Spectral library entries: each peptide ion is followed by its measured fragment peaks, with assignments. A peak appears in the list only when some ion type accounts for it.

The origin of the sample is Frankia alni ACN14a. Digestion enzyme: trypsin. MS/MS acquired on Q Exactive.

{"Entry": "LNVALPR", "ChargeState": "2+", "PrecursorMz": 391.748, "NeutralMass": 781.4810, "mz_values": [70.066, 72.081, 86.097, 112.087, 143.118, 171.113, 175.119, 186.124, 200.139, 211.108, 214.119, 228.134, 255.145, 272.172, 282.181, 285.156, 310.176, 327.203, 368.232, 381.214, 385.256, 456.293, 555.361, 652.377, 669.404], "intensity_values": [0.04, 0.08, 1.00, 0.02, 0.01, 0.03, 0.17, 0.10, 0.10, 0.21, 0.03, 0.65, 0.20, 0.20, 0.14, 0.03, 0.03, 0.04, 0.03, 0.01, 0.31, 0.70, 0.59, 0.07, 0.17], "label": ["imm P", "imm V", "imm L/I", "imm R-NH3", "VA-CO internal", "VA internal", "y_1", "NV-CO internal", "a_2", "b_2-NH3", "NV internal", "b_2", "y_2-NH3", "y_2", "ALP internal", "NVA internal", "b_3-NH3", "b_3", "y_3-NH3", "b_4-NH3", "y_3", "y_4", "y_5", "y_6-NH3", "y_6"]}
Posterior probability: 99%

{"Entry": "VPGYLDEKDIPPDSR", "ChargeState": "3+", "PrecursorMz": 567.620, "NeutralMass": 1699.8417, "mz_values": [136.076, 169.133, 175.119, 197.128, 262.151, 286.145, 474.230, 571.284, 684.369, 799.397, 902.461], "intensity_values": [0.22, 0.17, 0.65, 0.13, 0.72, 0.58, 0.28, 1.00, 0.17, 0.15, 0.30], "label": ["imm Y", "a_2", "y_1", "b_2", "y_2", "y_5++", "y_4", "y_5", "y_6", "y_7", "b_8"]}
Posterior probability: 99%

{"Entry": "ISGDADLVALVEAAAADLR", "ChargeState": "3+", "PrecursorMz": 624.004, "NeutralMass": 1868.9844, "mz_values": [157.134, 171.114, 173.129, 175.119, 183.114, 185.128, 185.165, 201.088, 201.124, 213.160, 229.118, 288.203, 300.155, 386.200, 403.229, 474.267, 541.221, 545.305, 559.230, 616.343, 672.316, 687.378, 771.394, 798.408, 816.421, 824.418, 842.426, 915.488, 955.510, 1028.576, 1099.614], "intensity_values": [0.07, 0.06, 0.13, 0.30, 0.07, 0.08, 0.09, 0.06, 0.27, 0.10, 0.18, 1.00, 0.09, 0.09, 0.08, 0.21, 0.10, 0.36, 0.10, 0.44, 0.14, 0.46, 0.18, 0.10, 0.60, 0.08, 0.36, 0.24, 0.16, 0.07, 0.08], "label": ["AL-CO internal", "VA internal", "a_2", "y_1", "b_2-H2O", "AL internal", "LV-CO internal", "EA internal", "b_2", "LV internal", "DL internal", "y_2", "ADL internal", "y_3-NH3", "y_3", "y_4", "b_6-H2O", "y_5", "b_6", "y_6", "b_7", "y_7", "b_8", "y_8-H2O", "y_8", "b_9-H2O", "b_9", "y_9", "b_10", "y_10", "y_11"]}
Posterior probability: 99%

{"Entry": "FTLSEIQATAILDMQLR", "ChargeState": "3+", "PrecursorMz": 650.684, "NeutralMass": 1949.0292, "mz_values": [155.082, 157.134, 173.093, 175.119, 185.129, 197.129, 201.124, 215.139, 217.083, 221.129, 229.119, 231.114, 242.150, 249.124, 288.202, 312.156, 330.166, 344.199, 416.260, 547.303, 560.272, 578.283, 662.329, 673.352, 775.414, 888.498, 959.533, 973.498, 1060.584, 1131.618], "intensity_values": [0.10, 0.13, 0.09, 0.38, 0.09, 0.08, 0.11, 0.25, 0.09, 0.25, 0.10, 0.17, 0.10, 0.21, 0.13, 0.10, 0.12, 0.10, 0.11, 0.64, 0.15, 0.12, 0.95, 0.10, 1.00, 0.51, 0.32, 0.08, 0.19, 0.15], "label": ["AT-H2O internal", "AI-CO internal", "AT internal", "y_1", "AI internal", "TL-H2O internal", "LS internal", "TL internal", "SE internal", "a_2", "LD internal", "b_2-H2O", "IQ internal", "b_2", "y_2", "LSE-H2O internal", "LSE internal", "b_3-H2O", "y_3", "y_4", "b_5-H2O", "b_5", "y_5", "b_6-H2O", "y_6", "y_7", "y_8", "b_9-H2O", "y_9", "y_10"]}
Posterior probability: 99%